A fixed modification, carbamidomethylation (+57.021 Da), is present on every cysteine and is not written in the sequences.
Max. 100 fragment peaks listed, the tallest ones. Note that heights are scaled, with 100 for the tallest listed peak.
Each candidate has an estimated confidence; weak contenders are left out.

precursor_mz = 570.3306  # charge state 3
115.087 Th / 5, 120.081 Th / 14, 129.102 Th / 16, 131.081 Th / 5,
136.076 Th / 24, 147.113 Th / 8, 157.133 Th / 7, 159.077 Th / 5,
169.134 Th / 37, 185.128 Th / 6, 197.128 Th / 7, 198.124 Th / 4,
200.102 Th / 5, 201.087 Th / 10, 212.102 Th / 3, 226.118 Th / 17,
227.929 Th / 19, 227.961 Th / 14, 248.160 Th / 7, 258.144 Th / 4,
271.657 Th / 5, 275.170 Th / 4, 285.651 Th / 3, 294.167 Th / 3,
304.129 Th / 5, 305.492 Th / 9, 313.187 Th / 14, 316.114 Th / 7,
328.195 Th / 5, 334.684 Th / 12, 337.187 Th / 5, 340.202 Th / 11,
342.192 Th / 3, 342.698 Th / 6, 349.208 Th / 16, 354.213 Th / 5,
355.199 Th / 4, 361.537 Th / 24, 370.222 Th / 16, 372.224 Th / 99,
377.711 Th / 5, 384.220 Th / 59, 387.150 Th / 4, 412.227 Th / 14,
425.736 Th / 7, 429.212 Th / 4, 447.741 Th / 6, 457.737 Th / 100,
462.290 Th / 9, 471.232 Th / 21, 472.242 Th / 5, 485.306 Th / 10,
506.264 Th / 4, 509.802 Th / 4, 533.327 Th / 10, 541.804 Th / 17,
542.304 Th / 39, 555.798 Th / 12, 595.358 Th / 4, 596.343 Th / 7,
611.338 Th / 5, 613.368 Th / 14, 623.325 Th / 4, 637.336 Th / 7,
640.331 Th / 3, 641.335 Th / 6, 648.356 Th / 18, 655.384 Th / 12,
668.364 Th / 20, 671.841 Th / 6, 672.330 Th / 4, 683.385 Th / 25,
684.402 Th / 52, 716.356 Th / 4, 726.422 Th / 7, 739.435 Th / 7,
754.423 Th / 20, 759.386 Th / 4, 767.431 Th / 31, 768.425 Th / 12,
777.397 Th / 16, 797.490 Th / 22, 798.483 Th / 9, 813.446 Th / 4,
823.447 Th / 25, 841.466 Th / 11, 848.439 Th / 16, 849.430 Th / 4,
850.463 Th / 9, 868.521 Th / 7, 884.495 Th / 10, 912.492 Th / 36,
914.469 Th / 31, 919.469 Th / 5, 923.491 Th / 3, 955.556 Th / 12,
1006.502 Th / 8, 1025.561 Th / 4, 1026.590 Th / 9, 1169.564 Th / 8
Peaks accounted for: y_1 = 147.11, y_2 = 275.17, y_3 = 372.22, y_4 = 485.31, y_5 = 613.37, y_6 = 684.40, y_7 = 797.49, y_8 = 868.52, y_9 = 955.56, y_10 = 1026.59, b_4 = 471.23, b_5 2+ = 285.65, b_6 = 683.39, b_6 2+ = 342.19, b_7 = 754.42, b_7 2+ = 377.71, b_8 = 841.47, b_9 = 912.49, b_10 = 1025.56, y_1-H2O = 129.10, y_2-NH3 = 258.14, y_3-H2O = 354.21, y_3-NH3 = 355.20, y_5-NH3 = 596.34, b_8-H2O = 823.45, b_8-H2O 2+ = 412.23, b_9-H2O 2+ = 447.74, a_6 = 655.38, a_7 = 726.42, a_9 = 884.50, internal-LAQ = 313.19
Putative IDs:
  ERANVIASALAQIPQK (prob. 99%)
PTMs: none | Monoisotopic mass: 1707.9632 Da | Bond coverage: 12 of 15 | Order taken from the database: E1-N4

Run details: Organisms in this study: Mus musculus and Heterocephalus glaber. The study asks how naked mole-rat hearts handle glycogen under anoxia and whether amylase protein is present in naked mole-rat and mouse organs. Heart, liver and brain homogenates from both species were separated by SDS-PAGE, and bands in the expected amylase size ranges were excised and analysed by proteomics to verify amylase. The sample: extract: in-gel tryptic digest. Digestion enzyme: trypsin. For these measurements the instrument was Orbitrap Exploris 480 and fragmentation was done by HCD.